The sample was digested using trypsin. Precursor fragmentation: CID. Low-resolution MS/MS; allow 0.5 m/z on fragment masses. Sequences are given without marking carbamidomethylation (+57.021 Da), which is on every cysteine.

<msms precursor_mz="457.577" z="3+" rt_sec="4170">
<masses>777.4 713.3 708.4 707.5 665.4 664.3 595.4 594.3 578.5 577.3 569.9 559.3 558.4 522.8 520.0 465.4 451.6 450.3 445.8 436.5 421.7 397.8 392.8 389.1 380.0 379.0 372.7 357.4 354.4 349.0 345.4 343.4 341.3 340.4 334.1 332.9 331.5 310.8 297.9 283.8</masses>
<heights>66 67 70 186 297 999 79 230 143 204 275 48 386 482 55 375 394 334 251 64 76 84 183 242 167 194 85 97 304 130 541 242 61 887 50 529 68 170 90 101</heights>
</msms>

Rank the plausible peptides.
{"TLHELLSDEVSK": 0.99}

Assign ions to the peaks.
664.3 [y6], 345.4 [b6-H2O^2+], 332.9 [y6^2+], 451.6 [precursor-H2O^3+], 354.4 [b6^2+], 665.4 [y6 M+1], 445.8 [y8^2+], 594.3 [b5], 577.3 [y5], 707.5 [b6], 297.9 [b5^2+], 397.8 [b7^2+], 595.4 [b5 M+1], 708.4 [b6 M+1], 777.4 [y7], 520.0 [b9^2+]

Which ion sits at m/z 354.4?
The peak at m/z 354.4 belongs to b6^2+, i.e. the first 6 residues (TLHELL), charge 2+.

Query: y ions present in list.
y5, y6, y7 and y8.